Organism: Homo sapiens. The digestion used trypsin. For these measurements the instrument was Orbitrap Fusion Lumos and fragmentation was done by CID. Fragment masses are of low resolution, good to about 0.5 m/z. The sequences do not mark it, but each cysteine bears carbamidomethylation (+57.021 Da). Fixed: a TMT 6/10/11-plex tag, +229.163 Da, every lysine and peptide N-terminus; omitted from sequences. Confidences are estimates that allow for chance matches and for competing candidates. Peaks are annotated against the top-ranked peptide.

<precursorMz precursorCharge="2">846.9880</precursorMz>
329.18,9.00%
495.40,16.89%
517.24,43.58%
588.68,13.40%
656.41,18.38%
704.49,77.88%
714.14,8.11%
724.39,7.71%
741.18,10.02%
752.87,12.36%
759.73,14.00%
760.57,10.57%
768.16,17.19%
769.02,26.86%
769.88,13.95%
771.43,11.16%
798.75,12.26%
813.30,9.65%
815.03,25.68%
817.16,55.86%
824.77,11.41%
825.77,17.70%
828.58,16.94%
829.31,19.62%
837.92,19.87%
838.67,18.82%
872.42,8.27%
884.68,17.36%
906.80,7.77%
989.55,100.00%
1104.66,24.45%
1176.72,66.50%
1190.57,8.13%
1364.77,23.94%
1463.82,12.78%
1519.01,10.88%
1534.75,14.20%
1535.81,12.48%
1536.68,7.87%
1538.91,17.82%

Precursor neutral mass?
The m/z less the proton mass (1.00728), all multiplied by 2, is 1691.961 Da.

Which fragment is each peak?
517.24: y4+ | 989.55: y6+ +KD | 495.40: y6++ | 1104.66: y7+ +D | 1364.77: y9+ +LF | 329.18: b1+ +V | 704.49: b4+ +LFD | 1176.72: b6+ +KD | 1519.01: b9+ +VNE | 837.92: precursor-H2O++

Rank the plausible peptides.
- VLFDKDVNER - 0.99